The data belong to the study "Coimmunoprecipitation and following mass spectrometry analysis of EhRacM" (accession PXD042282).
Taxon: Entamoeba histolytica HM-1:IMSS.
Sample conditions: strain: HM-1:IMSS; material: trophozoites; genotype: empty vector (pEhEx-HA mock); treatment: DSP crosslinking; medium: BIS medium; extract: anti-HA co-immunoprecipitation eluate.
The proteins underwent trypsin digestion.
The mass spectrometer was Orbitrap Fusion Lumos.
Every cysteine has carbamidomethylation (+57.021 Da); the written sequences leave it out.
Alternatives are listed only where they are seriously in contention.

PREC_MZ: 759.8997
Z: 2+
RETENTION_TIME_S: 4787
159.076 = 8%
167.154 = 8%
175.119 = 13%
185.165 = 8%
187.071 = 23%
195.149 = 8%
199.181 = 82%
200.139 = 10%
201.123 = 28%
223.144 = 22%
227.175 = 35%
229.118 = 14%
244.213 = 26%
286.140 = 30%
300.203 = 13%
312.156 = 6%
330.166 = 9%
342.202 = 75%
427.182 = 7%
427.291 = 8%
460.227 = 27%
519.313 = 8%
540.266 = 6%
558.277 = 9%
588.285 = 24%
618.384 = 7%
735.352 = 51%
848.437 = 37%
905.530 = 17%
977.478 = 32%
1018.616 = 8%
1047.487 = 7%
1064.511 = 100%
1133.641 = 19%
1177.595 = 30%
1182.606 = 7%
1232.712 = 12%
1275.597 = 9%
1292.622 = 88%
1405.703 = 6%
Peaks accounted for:
* 175.119 = y(1) +R
* 460.227 = y(4) +GNN
* 588.285 = y(5) +Q
* 735.352 = y(6) +F
* 848.437 = y(7) +L
* 977.478 = y(8) +E
* 1064.511 = y(9) +S
* 1177.595 = y(10) +I
* 1292.622 = y(11) +D
* 1405.703 = y(12) +I
* 227.175 = b(2) +II
* 342.202 = b(3) +D
* 1047.487 = y(9)-NH3
* 1275.597 = y(11)-NH3
* 199.181 = a(2)
* 201.123 = internal-IS
* 229.118 = internal-ID
* 312.156 = internal-ISE-H2O
* 330.166 = internal-ISE
Sequence: IIDISELFQGNNR
ID confidence: 99%
Not ruled out: -
Modifications: none
Chemical formula: C66H107N19O22
Calculated monoisotopic mass: 1517.7838 Da
Mass error: +0.7 ppm
Cleavages seen: 10 of 12
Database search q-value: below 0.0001
Organism: Entamoeba histolytica
Observed mass: 1517.785 Da